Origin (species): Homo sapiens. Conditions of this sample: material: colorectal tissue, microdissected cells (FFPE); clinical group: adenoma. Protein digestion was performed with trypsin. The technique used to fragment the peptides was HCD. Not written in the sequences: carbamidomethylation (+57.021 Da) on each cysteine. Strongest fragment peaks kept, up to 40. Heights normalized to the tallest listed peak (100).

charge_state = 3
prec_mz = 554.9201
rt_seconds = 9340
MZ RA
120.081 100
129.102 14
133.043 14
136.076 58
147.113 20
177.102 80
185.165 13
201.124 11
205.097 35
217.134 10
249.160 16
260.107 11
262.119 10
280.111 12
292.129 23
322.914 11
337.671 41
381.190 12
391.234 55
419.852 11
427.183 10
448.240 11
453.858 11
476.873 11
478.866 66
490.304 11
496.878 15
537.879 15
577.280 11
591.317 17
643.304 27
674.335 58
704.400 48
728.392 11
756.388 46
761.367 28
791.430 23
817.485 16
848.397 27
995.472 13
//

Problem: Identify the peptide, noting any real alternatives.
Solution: GFGFVCFSSPEEATK [firm]

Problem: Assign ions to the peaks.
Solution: 120.081 immonium F, 177.102 a2+, 674.335 y6+, 337.671 y6++, 205.097 b2+, 761.367 y7+, 848.397 y8+, 147.113 y1+, 133.043 immonium C(cam), 129.102 y1-H2O+, 995.472 y9+, 381.190 y7++, 577.280 y5+, 448.240 y4+, 260.107 VC internal, 262.119 b3+, 427.183 PEEA internal

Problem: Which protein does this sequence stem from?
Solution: Polyadenylate-binding protein 1 (PABPC1, P11940), residues 334 to 348 (other genes whose proteins hold it: 3).